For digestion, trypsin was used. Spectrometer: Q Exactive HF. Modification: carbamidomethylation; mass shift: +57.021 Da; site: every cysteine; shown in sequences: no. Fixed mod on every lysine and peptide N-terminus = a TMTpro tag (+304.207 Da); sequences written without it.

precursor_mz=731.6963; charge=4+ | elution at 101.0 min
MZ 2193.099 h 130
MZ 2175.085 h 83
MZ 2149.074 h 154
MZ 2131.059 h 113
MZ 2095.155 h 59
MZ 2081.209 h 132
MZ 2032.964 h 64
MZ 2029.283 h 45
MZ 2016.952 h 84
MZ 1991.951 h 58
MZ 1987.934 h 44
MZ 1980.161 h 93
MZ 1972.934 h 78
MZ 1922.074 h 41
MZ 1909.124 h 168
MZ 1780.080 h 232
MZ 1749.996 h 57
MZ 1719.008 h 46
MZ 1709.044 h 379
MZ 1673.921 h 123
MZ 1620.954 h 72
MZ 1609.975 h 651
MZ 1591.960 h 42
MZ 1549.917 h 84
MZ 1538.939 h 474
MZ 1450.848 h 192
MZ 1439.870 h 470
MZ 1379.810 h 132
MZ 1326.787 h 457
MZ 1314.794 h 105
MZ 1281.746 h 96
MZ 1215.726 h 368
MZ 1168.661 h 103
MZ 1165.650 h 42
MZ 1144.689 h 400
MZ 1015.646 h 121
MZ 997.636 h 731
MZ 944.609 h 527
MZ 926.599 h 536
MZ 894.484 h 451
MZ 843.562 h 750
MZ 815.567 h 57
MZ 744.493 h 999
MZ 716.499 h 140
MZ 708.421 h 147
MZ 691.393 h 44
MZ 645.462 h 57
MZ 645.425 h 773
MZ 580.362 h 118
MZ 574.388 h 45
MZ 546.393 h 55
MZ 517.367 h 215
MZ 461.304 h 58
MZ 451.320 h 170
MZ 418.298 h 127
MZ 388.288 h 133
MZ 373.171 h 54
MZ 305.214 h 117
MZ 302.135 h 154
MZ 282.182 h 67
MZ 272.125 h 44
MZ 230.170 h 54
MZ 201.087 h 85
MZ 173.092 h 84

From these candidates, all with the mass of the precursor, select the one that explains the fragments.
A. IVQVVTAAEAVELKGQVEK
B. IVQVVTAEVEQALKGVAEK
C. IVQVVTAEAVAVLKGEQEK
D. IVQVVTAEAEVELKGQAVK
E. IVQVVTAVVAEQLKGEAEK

Option: C; peptide: IVQVVTAEAVAVLKGEQEK. How many b and y ions match? 15 for A, 14 for B, 23 for C, 15 for D and 12 for E.

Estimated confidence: high
Peaks accounted for:
ion	m/z
y1 +K	451.320
y2 +E	580.362
y3 +Q	708.421
y5 +GE	894.484
y6 +K	1326.787
y7 +L	1439.870
y8 +V	1538.939
y9 +A	1609.975
y10 +V	1709.044
y11 +A	1780.080
y12 +E	1909.124
y13 +A	1980.161
y14 +T	2081.209
b1 +I	418.298
b2 +V	517.367
b3 +Q	645.425
b4 +V	744.493
b5 +V	843.562
b6 +T	944.609
b7 +A	1015.646
b8 +E	1144.689
b9 +A	1215.726
b10 +V	1314.794
y3-NH3	691.393
y9-H2O	1591.960
b6-H2O	926.599
b7-H2O	997.636
a4	716.499
a5	815.567
internal TA	173.092
internal AE	201.087
internal AEA	272.125
internal TAE	302.135
internal TAEA	373.171
internal LK	546.393
internal VLK	645.462
whole tag	305.214